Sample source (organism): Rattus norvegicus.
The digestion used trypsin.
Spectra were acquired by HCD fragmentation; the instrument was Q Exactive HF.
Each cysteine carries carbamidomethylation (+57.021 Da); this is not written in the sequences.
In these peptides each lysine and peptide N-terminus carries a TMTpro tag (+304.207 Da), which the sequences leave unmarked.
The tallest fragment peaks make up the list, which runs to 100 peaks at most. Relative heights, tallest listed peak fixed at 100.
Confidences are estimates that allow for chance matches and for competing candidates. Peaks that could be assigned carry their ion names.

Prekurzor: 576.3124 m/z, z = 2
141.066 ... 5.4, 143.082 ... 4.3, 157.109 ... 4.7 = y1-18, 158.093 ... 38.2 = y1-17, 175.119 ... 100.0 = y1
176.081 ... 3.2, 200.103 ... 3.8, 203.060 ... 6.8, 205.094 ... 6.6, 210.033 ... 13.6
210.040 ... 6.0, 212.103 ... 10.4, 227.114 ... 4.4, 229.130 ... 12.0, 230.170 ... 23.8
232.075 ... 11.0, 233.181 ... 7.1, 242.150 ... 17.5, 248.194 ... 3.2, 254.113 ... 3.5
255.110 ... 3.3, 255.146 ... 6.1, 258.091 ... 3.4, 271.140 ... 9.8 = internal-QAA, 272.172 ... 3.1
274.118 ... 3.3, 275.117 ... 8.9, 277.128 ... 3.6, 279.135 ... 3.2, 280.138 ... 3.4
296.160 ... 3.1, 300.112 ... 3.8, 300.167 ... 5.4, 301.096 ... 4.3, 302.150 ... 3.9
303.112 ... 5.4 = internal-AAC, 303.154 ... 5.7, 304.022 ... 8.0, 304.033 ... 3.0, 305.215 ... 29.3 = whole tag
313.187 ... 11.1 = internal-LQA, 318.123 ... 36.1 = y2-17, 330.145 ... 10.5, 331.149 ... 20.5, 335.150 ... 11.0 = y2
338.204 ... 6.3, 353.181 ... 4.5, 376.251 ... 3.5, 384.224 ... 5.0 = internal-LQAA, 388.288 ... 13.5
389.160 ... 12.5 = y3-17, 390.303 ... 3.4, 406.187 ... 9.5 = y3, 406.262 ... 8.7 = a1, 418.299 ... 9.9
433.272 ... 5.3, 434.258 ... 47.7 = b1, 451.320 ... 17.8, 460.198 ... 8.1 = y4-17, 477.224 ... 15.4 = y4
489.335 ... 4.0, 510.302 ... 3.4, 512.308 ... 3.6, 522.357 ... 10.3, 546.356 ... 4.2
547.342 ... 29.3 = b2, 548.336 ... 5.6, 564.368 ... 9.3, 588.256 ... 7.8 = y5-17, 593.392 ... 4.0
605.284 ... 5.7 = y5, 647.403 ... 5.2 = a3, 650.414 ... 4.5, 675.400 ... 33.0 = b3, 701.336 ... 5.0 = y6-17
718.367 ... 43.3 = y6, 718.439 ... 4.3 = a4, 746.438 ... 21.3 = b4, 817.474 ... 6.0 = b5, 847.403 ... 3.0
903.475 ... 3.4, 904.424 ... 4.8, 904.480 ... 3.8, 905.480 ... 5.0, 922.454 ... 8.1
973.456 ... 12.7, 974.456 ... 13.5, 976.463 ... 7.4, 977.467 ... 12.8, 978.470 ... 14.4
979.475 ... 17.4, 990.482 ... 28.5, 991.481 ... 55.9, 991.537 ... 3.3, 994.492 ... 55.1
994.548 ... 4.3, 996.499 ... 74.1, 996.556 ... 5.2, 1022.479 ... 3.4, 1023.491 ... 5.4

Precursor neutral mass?
Applying (m/z − 1.00728) × 2 yields 1150.610 Da.

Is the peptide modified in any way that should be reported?
No, nothing to report.

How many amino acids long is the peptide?
Residues: 7.

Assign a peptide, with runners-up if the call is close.
ELQAACR (confidence 99%)